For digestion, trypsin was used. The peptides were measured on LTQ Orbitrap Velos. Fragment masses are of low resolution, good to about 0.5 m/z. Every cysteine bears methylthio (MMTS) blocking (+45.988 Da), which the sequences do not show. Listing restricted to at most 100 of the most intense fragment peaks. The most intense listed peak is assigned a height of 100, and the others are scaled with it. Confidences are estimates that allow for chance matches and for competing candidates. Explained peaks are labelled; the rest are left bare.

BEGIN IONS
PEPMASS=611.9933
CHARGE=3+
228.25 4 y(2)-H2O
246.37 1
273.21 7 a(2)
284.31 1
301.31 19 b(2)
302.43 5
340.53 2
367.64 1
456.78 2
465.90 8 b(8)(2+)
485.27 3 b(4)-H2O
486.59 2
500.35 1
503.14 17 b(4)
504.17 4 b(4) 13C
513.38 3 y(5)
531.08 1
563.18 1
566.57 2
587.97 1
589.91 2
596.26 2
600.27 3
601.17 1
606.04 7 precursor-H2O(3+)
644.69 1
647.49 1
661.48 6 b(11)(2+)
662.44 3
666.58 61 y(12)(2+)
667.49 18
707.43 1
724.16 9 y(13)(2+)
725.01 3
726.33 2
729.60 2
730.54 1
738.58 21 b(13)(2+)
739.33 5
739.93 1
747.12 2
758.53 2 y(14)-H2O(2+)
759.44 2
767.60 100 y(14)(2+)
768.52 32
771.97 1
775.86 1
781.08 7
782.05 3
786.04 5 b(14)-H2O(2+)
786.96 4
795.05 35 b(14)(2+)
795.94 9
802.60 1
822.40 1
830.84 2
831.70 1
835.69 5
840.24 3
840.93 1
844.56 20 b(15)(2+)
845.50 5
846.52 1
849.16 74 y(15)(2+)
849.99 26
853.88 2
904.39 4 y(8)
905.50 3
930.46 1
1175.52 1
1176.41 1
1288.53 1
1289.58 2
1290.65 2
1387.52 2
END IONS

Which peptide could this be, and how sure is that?
HYSDLSARPFFPGLVK (high)

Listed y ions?
y5, y8, y12, y13, y14 and y15.

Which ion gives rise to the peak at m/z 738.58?
m/z 738.58 is identified as b(13)(2+), representing the first 13 residues (HYSDLSARPFFPG), charge 2+.

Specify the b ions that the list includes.
b2, b4, b8, b11, b13, b14 and b15.

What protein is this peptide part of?
Nucleoside diphosphate kinase (BEMITA_LOCUS9747, A0A9P0AE04), residues 52 to 67.